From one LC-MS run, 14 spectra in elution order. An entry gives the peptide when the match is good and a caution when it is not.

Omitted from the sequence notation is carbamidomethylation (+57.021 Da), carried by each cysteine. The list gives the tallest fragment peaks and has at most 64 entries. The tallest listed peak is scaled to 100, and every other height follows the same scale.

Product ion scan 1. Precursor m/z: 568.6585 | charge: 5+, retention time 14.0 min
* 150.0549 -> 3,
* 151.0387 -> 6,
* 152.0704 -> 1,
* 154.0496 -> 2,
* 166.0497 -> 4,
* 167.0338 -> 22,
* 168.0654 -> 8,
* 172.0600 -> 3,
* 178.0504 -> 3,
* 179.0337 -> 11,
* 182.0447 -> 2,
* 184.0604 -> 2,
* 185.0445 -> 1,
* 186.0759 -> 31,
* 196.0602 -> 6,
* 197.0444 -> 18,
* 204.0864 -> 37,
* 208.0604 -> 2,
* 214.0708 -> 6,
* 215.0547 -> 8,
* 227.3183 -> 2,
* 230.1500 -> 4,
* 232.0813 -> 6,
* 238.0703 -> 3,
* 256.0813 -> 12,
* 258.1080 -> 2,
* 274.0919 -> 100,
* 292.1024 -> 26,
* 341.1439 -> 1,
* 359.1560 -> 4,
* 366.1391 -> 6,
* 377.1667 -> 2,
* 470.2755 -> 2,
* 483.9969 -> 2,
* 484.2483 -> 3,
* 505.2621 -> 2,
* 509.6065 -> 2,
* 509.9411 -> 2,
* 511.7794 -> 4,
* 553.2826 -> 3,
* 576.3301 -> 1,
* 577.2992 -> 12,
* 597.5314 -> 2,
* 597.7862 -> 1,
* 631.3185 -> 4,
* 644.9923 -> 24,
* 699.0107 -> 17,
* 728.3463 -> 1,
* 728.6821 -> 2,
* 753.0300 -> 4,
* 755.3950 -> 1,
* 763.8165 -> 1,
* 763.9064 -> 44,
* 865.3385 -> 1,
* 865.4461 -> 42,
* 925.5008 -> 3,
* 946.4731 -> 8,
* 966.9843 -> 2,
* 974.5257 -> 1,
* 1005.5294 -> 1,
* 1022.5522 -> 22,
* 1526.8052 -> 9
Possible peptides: unassigned

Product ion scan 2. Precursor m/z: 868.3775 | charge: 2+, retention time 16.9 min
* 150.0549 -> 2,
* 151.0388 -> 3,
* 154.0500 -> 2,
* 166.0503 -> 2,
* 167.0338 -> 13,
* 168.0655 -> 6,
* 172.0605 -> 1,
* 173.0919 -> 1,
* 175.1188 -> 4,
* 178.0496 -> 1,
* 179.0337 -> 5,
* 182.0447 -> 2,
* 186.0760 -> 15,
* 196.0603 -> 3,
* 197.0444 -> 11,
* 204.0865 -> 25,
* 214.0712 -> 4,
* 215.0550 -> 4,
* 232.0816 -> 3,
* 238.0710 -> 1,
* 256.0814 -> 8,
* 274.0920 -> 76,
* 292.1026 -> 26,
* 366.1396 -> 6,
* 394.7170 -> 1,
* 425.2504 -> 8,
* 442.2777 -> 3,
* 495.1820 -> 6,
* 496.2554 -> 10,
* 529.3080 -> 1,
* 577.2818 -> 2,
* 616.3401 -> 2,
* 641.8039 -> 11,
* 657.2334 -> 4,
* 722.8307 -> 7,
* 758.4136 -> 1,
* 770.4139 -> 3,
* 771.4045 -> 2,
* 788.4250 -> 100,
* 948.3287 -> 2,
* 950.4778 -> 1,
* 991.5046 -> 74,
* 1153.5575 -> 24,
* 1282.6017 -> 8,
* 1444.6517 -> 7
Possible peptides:
  ATSSPGLR with O-linked sugar of composition HexNAc1Hex1NeuAc2 (+947.323 Da); the site is not settled	fairly confident, 90%
Interpreted peaks:
- oxonium HexNAc-2H2O, 168.0655
- b2, 173.0919
- y1, 175.1188
- oxonium HexNAc-H2O, 186.0760
- oxonium HexNAc, 204.0865
- oxonium NeuAc-H2O, 274.0920
- oxonium NeuAc, 292.1026
- oxonium HexHexNAc, 366.1396
- Y0^2, 394.7170
- y4-NH3, 425.2504
- y4, 442.2777
- Y1^2, 496.2554
- y5, 529.3080
- y6, 616.3401
- oxonium HexHexNAcNeuAc, 657.2334
- Y0, 788.4250
- Y1, 991.5046

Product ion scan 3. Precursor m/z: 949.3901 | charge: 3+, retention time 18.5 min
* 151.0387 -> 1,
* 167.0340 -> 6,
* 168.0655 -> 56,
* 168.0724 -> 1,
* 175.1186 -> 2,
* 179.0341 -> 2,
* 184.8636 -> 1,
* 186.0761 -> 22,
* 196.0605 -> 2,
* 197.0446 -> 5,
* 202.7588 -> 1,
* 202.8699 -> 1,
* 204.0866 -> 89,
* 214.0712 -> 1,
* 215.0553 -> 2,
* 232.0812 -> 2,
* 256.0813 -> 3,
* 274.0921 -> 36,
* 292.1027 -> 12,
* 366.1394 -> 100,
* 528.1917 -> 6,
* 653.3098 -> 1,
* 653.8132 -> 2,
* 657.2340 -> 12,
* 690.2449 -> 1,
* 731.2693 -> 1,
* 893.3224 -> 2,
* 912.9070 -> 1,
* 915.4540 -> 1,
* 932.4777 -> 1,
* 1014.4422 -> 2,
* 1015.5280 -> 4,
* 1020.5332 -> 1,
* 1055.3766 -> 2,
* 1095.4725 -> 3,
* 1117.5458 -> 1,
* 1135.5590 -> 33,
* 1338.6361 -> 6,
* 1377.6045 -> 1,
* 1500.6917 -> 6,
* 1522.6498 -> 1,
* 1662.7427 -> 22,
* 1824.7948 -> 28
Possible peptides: unknown

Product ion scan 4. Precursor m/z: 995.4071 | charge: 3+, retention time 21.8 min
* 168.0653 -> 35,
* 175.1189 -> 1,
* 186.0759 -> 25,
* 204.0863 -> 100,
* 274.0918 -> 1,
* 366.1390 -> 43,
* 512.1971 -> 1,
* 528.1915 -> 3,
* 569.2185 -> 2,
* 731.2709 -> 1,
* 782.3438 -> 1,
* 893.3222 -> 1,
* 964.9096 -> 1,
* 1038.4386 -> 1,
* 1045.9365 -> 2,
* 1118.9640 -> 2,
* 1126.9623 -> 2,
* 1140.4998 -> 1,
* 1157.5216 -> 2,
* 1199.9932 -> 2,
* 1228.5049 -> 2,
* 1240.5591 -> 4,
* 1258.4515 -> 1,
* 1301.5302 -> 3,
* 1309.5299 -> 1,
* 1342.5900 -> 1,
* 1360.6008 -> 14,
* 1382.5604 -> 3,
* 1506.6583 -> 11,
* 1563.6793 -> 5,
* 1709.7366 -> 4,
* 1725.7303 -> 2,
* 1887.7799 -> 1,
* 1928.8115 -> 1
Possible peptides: unknown

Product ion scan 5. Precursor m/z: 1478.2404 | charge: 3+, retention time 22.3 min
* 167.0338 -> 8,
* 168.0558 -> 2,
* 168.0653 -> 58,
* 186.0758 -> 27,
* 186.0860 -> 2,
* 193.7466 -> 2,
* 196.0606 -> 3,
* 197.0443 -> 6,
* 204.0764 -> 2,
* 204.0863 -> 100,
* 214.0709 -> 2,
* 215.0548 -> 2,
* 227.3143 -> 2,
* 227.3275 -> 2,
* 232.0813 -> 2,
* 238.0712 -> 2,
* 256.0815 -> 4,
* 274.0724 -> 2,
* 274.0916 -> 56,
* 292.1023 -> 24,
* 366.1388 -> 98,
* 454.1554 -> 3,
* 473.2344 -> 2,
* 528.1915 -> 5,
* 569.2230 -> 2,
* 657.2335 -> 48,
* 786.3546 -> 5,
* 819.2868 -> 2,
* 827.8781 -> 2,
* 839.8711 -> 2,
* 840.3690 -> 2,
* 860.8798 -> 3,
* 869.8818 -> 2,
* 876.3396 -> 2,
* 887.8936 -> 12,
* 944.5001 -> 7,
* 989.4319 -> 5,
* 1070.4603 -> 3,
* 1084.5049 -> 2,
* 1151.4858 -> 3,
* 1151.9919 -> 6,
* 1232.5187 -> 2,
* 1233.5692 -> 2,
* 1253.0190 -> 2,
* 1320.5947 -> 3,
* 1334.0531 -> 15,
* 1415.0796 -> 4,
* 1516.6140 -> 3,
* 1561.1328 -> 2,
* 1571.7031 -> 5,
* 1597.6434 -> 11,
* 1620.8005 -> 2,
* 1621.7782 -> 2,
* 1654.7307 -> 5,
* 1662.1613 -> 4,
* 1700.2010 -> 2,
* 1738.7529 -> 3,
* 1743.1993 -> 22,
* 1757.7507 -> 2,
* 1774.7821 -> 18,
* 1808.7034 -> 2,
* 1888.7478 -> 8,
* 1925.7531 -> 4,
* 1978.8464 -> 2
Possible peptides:
  N[Glycan:HexNAc5Hex6NeuAc3]HSCEPCQTLAVR	fairly confident, 90%
PTMs: an N-glycan of composition HexNAc5Hex6NeuAc3 on N1
Formula: C171H278N30O101S2
Monoisotopic mass: 4431.6981 Da
Intensity explained: 75%
Interpreted peaks:
- oxonium HexNAc-2H2O, 168.0653
- oxonium HexNAc-H2O, 186.0758
- oxonium HexNAc, 204.0863
- oxonium NeuAc-H2O, 274.0916
- oxonium NeuAc, 292.1023
- oxonium HexHexNAc, 366.1388
- oxonium Hex2HexNAc, 528.1915
- oxonium HexHexNAcNeuAc, 657.2335
- Y0^2, 786.3546
- Y1^2, 887.8936
- y8, 944.5001
- Y2^2, 989.4319
- Y3^2, 1070.4603
- Y4^2, 1151.4858
- Y4^2 M+1, 1151.9919
- Y5^2, 1232.5187
- y10, 1233.5692
- y11, 1320.5947
- Y0, 1571.7031
- Y1, 1774.7821

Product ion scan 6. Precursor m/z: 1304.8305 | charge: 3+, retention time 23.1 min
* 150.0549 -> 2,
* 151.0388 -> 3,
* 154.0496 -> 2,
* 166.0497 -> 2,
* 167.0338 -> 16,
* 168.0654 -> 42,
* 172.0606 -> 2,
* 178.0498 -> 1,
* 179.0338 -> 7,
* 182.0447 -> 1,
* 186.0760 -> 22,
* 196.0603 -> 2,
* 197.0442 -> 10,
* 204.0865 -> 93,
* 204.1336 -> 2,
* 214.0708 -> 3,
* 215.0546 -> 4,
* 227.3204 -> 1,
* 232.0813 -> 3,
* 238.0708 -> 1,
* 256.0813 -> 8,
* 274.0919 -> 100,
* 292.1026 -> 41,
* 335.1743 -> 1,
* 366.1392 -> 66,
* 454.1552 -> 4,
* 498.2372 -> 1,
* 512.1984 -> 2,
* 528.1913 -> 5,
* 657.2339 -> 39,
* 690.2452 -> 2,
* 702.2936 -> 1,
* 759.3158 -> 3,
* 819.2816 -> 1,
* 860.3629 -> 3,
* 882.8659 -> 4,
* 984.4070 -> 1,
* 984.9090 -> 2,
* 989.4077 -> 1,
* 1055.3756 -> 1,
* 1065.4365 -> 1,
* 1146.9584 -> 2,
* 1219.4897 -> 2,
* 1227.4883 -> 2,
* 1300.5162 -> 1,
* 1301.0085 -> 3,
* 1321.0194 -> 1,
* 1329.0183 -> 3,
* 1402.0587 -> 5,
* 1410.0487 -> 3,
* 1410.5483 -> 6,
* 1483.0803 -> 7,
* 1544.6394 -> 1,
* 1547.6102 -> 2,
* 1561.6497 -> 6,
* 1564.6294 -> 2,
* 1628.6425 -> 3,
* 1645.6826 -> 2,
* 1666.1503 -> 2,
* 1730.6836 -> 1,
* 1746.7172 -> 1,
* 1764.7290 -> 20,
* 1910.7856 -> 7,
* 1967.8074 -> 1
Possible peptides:
  ISEEN[Glycan:HexNAc4Hex5Fuc1NeuAc2]ETTCYMGK	fairly confident, 90%
PTMs: an N-glycan of composition HexNAc4Hex5Fuc1NeuAc2 on N5
Formula: C153H246N22O91S2
Monoisotopic mass: 3911.4740 Da
Intensity explained: 79%
Interpreted peaks:
- oxonium HexNAc-2H2O, 168.0654
- oxonium HexNAc-H2O, 186.0760
- oxonium HexNAc, 204.0865
- y2, 204.1336
- oxonium NeuAc-H2O, 274.0919
- oxonium NeuAc, 292.1026
- y3, 335.1743
- oxonium HexHexNAc, 366.1392
- y4, 498.2372
- oxonium HexHexNAcFuc, 512.1984
- oxonium Hex2HexNAc, 528.1913
- oxonium HexHexNAcNeuAc, 657.2339
- b6, 702.2936
- y6, 759.3158
- y7, 860.3629
- Y1^2, 882.8659
- Y2^2, 984.4070
- Y2^2 M+1, 984.9090
- y8, 989.4077
- Y3^2, 1065.4365
- b10, 1227.4883
- Y0, 1561.6497
- Y1, 1764.7290
- Y1+Fuc, 1910.7856
- Y2, 1967.8074

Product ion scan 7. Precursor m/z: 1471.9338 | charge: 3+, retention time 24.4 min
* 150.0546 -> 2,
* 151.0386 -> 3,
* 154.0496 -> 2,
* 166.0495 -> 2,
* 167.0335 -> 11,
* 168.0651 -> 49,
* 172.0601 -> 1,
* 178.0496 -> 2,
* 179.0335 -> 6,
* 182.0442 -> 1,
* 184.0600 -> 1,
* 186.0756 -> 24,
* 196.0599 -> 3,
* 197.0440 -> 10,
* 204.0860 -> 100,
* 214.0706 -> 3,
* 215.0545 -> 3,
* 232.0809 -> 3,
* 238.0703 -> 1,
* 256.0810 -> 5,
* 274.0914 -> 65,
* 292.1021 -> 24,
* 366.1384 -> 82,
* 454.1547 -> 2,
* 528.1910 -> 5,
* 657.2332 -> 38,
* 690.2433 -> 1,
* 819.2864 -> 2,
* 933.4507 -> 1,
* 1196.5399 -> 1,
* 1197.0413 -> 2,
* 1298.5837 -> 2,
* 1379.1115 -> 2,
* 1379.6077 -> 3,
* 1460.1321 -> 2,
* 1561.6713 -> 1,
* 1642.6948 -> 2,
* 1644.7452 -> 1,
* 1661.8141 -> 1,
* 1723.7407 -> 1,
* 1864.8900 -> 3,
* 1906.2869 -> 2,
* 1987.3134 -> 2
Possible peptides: unknown

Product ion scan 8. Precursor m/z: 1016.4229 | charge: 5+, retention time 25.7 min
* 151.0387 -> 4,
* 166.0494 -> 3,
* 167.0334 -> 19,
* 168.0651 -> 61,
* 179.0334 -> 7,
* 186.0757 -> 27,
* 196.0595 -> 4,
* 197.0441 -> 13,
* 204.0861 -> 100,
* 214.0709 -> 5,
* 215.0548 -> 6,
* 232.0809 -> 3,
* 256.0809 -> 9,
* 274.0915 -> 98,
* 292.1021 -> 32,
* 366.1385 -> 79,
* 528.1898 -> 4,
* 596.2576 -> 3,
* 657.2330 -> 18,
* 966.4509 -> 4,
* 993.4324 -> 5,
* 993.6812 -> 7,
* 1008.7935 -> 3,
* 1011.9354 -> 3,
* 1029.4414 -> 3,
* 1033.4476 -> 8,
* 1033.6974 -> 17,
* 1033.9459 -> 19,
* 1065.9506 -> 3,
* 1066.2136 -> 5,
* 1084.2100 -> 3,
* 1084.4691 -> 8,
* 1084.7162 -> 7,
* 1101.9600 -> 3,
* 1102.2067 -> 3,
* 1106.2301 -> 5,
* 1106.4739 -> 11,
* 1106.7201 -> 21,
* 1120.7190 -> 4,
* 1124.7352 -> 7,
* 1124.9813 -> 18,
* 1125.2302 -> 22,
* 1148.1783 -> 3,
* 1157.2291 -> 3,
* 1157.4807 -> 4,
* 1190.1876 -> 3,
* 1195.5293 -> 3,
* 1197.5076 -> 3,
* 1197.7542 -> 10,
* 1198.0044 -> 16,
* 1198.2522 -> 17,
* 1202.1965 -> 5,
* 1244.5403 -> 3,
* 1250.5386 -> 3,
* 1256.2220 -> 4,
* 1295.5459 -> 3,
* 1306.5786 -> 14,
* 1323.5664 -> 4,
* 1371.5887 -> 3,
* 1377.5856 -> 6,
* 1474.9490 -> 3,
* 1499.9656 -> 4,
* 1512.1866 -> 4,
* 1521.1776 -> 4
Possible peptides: unassigned

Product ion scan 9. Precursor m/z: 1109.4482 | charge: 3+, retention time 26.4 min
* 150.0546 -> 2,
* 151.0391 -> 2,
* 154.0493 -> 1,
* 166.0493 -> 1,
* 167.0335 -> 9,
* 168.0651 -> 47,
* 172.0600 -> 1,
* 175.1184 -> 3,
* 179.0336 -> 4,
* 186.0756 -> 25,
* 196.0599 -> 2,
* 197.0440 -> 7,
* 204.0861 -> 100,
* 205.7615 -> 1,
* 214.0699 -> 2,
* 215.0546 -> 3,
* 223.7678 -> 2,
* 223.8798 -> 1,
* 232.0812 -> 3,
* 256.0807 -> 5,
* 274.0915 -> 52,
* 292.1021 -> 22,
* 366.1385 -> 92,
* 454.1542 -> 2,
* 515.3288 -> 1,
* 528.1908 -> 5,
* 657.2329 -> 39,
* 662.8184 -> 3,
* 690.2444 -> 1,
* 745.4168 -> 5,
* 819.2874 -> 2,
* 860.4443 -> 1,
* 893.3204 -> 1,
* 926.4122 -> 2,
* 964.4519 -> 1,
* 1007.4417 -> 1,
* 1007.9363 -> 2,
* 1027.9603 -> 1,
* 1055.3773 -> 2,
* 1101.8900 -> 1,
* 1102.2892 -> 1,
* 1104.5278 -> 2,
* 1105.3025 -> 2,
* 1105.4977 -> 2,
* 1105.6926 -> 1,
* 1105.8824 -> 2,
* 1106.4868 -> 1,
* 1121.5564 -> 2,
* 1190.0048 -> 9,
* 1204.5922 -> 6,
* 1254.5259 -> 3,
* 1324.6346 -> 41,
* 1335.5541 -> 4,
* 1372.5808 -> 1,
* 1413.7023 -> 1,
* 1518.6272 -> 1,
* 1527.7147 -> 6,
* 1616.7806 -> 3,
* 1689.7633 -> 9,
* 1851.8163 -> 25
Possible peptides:
  FN[Glycan:HexNAc4Hex5NeuAc2]DTEVLQR	fairly confident, 90%
PTMs: an N-glycan of composition HexNAc4Hex5NeuAc2 on N2
Formula: C132H212N20O78
Monoisotopic mass: 3325.3237 Da
Intensity explained: 83%
Interpreted peaks:
- oxonium HexNAc-2H2O, 168.0651
- y1, 175.1184
- oxonium HexNAc-H2O, 186.0756
- oxonium HexNAc, 204.0861
- oxonium NeuAc-H2O, 274.0915
- oxonium NeuAc, 292.1021
- oxonium HexHexNAc, 366.1385
- y4, 515.3288
- oxonium Hex2HexNAc, 528.1908
- oxonium HexHexNAcNeuAc, 657.2329
- Y1^2, 662.8184
- y6, 745.4168
- y7, 860.4443
- Y4^2, 926.4122
- Y5^2, 1007.4417
- Y5^2 M+1, 1007.9363
- Y0, 1121.5564
- Y1, 1324.6346
- Y2, 1527.7147
- Y3, 1689.7633
- Y4, 1851.8163

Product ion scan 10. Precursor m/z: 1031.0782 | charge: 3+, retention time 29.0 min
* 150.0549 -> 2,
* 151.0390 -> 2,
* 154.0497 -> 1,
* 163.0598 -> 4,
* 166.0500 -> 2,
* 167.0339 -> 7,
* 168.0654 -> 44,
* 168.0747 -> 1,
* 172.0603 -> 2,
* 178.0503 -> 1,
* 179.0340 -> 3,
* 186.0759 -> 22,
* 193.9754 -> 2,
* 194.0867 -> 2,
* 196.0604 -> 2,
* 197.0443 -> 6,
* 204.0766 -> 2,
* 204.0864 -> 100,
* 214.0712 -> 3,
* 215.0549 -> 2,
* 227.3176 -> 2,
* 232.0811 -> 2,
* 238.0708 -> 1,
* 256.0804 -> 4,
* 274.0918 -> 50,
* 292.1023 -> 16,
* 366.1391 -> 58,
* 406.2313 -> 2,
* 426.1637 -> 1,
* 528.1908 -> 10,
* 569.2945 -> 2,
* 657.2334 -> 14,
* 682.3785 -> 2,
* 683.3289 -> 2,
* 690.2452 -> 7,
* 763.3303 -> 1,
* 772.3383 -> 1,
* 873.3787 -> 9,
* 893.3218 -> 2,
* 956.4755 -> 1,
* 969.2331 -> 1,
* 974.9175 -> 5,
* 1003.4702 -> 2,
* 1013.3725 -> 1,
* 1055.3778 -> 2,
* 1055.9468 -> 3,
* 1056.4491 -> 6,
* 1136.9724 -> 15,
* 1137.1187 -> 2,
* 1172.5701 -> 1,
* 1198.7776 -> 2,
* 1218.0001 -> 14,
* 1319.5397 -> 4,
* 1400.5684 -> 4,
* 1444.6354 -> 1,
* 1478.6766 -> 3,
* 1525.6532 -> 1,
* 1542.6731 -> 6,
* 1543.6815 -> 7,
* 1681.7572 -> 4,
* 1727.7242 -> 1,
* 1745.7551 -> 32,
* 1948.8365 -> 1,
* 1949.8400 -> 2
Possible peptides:
  YDFN[Glycan:HexNAc3Hex4NeuAc1]SSM[Oxidation]LYSTAK	fairly confident, 90%
PTMs: an N-glycan of composition HexNAc3Hex4NeuAc1 on N4 and oxidation on M7
Formula: C127H195N19O67S
Monoisotopic mass: 3090.2156 Da
Intensity explained: 81%
Interpreted peaks:
- oxonium HexNAc-2H2O, 168.0654
- oxonium HexNAc-H2O, 186.0759
- oxonium HexNAc, 204.0864
- oxonium NeuAc-H2O, 274.0918
- oxonium NeuAc, 292.1023
- oxonium HexHexNAc, 366.1391
- y4, 406.2313
- b3, 426.1637
- oxonium Hex2HexNAc, 528.1908
- y5, 569.2945
- oxonium HexHexNAcNeuAc, 657.2334
- y6, 682.3785
- Y1^2, 873.3787
- Y2^2, 974.9175
- y9, 1003.4702
- Y3^2, 1055.9468
- Y3^2 M+1, 1056.4491
- Y4^2, 1136.9724
- Y5^2, 1218.0001
- Y0, 1542.6731
- Y0 M+1, 1543.6815
- Y1, 1745.7551
- Y2, 1948.8365
- Y2 M+1, 1949.8400

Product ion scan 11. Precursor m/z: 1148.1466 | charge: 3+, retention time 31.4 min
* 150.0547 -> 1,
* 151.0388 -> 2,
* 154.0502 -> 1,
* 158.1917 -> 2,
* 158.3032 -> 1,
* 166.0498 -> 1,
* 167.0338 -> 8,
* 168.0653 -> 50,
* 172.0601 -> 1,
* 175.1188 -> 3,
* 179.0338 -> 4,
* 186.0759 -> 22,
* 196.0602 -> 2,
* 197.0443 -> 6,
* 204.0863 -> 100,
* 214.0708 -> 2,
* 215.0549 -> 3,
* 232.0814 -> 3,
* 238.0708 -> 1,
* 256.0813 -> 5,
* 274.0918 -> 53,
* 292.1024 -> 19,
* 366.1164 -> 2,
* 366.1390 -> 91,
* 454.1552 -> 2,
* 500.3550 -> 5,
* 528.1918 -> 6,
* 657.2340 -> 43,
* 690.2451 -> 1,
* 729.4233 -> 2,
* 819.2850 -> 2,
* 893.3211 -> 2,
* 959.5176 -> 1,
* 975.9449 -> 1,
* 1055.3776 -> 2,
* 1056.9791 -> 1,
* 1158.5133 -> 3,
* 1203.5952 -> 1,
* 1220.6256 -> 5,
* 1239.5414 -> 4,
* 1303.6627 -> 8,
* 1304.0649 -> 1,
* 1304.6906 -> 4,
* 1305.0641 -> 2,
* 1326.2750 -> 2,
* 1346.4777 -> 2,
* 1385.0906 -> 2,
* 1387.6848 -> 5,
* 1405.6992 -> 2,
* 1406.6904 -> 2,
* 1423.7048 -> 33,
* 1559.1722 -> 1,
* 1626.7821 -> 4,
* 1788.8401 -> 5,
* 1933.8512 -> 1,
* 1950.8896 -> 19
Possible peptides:
  NFTENDLLVR plus an N-glycan near 2222 Da; its composition is open	fairly confident, 90%
Interpreted peaks:
- oxonium HexNAc-2H2O, 168.0653
- y1, 175.1188
- oxonium HexNAc-H2O, 186.0759
- oxonium HexNAc, 204.0863
- oxonium NeuAc-H2O, 274.0918
- oxonium NeuAc, 292.1024
- oxonium HexHexNAc, 366.1390
- y4, 500.3550
- oxonium Hex2HexNAc, 528.1918
- oxonium HexHexNAcNeuAc, 657.2340
- y6, 729.4233
- y8, 959.5176
- Y4^2, 975.9449
- Y5^2, 1056.9791
- Y0, 1220.6256
- Y1, 1423.7048
- Y2, 1626.7821
- Y3, 1788.8401
- Y4, 1950.8896

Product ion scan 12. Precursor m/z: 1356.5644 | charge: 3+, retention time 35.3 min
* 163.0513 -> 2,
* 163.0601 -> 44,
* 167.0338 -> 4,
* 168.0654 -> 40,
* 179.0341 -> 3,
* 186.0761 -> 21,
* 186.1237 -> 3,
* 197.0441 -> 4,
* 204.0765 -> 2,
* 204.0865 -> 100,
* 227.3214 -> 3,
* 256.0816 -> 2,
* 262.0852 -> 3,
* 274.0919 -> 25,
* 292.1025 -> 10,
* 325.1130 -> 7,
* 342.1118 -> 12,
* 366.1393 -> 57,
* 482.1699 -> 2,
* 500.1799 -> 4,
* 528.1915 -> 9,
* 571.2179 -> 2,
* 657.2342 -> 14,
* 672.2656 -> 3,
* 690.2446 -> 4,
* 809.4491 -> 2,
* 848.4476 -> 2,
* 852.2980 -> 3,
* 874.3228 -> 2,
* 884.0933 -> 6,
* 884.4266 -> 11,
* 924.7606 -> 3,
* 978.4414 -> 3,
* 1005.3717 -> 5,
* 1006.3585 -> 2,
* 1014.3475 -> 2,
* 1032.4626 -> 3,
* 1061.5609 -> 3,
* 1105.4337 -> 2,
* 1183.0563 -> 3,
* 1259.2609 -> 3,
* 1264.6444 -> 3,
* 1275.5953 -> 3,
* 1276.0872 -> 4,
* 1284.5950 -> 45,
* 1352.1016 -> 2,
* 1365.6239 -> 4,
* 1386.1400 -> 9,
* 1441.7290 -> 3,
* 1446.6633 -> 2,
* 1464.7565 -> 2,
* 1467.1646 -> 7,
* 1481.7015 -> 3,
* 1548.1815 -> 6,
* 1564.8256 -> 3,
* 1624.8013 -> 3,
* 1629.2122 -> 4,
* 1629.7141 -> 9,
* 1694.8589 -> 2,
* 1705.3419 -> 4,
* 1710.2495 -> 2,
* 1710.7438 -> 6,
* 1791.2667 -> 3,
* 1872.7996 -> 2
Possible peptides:
  STGKPTLYNVSLVMSDTAGTCY carrying about 1703 Da of N-glycan of unsettled composition	fairly confident, 90%
Interpreted peaks:
- oxonium HexNAc-2H2O, 168.0654
- oxonium HexNAc-H2O, 186.0761
- internal-GK, 186.1237
- oxonium HexNAc, 204.0865
- internal-TC, 262.0852
- y2, 342.1118
- oxonium HexHexNAc, 366.1393
- y4-H2O, 482.1699
- y4, 500.1799
- oxonium Hex2HexNAc, 528.1915
- y5, 571.2179
- y6, 672.2656
- b8, 848.4476
- y8, 874.3228
- Y3^3, 978.4414
- y9, 1005.3717
- Y4^3, 1032.4626
- b10, 1061.5609
- Y0^2, 1183.0563
- Y1^2, 1284.5950
- Y2^2, 1386.1400
- Y3^2, 1467.1646
- Y4^2, 1548.1815
- Y5^2, 1629.2122
- Y5^2 M+1, 1629.7141

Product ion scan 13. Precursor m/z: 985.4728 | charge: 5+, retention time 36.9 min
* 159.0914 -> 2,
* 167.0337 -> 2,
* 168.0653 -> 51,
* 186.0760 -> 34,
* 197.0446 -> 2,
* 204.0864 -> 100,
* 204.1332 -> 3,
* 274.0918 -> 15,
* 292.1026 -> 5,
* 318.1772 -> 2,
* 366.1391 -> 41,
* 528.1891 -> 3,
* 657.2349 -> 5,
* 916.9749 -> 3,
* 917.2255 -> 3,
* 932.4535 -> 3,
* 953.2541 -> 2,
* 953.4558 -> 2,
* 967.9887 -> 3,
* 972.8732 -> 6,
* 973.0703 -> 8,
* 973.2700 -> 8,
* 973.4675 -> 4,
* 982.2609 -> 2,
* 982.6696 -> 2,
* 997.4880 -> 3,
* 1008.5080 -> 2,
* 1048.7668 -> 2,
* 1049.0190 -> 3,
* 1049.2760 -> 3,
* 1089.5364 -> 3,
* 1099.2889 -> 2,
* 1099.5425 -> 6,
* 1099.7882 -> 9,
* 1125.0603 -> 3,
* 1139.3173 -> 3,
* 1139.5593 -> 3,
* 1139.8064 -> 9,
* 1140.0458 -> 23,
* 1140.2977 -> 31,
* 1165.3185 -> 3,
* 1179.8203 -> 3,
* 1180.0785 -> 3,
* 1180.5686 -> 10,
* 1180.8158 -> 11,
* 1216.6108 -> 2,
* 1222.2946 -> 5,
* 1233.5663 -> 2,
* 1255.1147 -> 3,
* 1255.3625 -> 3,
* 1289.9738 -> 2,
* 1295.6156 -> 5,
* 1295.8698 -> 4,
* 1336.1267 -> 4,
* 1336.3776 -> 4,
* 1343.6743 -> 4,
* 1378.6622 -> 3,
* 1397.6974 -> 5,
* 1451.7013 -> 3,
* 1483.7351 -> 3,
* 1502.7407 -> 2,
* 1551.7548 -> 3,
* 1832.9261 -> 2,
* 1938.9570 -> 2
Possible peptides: no peptide assigned

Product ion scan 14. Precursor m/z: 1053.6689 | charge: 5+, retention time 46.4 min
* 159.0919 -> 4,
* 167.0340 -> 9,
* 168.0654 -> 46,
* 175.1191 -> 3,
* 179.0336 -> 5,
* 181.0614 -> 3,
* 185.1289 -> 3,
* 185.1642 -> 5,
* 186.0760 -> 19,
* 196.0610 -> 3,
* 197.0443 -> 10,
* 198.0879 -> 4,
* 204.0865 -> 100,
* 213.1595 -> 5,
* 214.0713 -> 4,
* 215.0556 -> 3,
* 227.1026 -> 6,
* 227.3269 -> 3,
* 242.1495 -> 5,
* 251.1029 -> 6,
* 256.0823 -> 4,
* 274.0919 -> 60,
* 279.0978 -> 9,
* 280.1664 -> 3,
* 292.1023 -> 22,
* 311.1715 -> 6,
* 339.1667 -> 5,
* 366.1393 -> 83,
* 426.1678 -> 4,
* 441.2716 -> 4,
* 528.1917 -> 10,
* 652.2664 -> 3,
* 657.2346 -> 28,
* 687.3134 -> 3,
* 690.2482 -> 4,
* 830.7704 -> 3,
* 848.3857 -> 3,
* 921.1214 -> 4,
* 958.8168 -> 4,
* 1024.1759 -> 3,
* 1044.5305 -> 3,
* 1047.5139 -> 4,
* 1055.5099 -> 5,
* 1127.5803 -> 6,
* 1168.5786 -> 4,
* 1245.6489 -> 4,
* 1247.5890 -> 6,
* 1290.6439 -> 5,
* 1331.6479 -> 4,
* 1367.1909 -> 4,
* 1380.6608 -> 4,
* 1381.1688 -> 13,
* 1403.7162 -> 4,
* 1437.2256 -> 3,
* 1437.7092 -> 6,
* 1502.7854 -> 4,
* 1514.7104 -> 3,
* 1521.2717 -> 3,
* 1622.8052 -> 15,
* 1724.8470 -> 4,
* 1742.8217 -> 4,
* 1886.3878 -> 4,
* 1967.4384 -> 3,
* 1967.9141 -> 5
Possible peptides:
  IVLDPSGSMNIYLVLDGSDSIGASNFTGAK with an N-glycan of about 2223 Da, composition not settled	fairly confident, 90%
Interpreted peaks:
- oxonium HexNAc-2H2O, 168.0654
- a2, 185.1642
- oxonium HexNAc-H2O, 186.0760
- oxonium HexNAc, 204.0865
- b2, 213.1595
- internal-IGA, 242.1495
- oxonium HexHexNAc, 366.1393
- b4, 441.2716
- oxonium Hex2HexNAc, 528.1917
- b11, 1127.5803
- b12, 1290.6439
- b13, 1403.7162
- b14, 1502.7854
- Y0^2, 1521.2717
- Y1^2, 1622.8052
- Y4^2, 1886.3878
- Y5^2, 1967.4384

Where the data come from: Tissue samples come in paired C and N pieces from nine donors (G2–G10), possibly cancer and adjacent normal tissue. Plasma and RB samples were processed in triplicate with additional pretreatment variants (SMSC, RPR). The digesting enzyme was trypsin. The data were collected using HCD fragmentation.